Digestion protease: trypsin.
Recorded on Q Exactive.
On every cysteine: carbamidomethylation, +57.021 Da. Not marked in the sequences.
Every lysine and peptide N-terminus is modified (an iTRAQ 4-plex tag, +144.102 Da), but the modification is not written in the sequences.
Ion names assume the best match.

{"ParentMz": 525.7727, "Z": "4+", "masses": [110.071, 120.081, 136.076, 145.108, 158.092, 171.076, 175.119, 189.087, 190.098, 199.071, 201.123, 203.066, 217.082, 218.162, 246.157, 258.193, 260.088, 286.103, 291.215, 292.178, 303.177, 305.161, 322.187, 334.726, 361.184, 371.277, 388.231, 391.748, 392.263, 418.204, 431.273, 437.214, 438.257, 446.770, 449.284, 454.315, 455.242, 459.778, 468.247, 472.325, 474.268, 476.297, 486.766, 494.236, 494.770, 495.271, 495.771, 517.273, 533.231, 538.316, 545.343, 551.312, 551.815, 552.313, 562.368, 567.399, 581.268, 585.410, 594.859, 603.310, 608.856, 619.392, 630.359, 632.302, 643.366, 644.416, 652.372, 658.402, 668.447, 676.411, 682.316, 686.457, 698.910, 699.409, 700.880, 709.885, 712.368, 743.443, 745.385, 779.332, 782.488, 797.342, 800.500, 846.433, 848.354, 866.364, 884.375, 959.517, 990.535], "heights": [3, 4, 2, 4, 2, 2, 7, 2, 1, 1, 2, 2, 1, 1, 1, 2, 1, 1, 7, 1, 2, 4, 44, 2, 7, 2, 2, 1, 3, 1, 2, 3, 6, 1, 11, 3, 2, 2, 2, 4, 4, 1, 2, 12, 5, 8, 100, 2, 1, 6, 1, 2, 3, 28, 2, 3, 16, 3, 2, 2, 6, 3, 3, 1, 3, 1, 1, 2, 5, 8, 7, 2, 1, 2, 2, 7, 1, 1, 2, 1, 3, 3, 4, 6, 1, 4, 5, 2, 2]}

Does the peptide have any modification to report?
Negative.

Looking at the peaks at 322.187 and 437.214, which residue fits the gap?
Measured gap 115.027 versus residue mass 115.027: a match to aspartate (D).

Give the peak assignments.
y1 175.119, y2 322.187, y3 437.214, y4 494.236, y5 581.268, y6 682.316, y7 797.342, y8 884.375, b1 246.157, b2 361.184, b3 474.268, b4 603.310, b5(2+) 438.257, b6 990.535, b6(2+) 495.771, b7(2+) 552.313, b8(2+) 608.856, b9(2+) 652.372, b10(2+) 709.885, y1-NH3 158.092, y2-NH3 305.161, y7-H2O 779.332, y8-H2O 866.364, b6-H2O(2+) 486.766, b9-H2O(2+) 643.366, b10-H2O(2+) 700.880, a1 218.162, int TS-H2O 171.076, int TS 189.087, int DT-H2O 199.071, int IS 201.123, int SD 203.066, int DT 217.082, int SGD 260.088, int KD 388.231, int EKD 517.273, int DLEK 630.359, Imm-F 120.081, intact tag 145.108

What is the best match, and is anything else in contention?
* TDLEKDIISDTSGDFR | 0.99

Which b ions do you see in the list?
b1, b2, b3, b4, b5, b6, b7, b8, b9 and b10.

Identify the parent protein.
Annexin A2 (Anxa2, P07356), residues 153 to 168.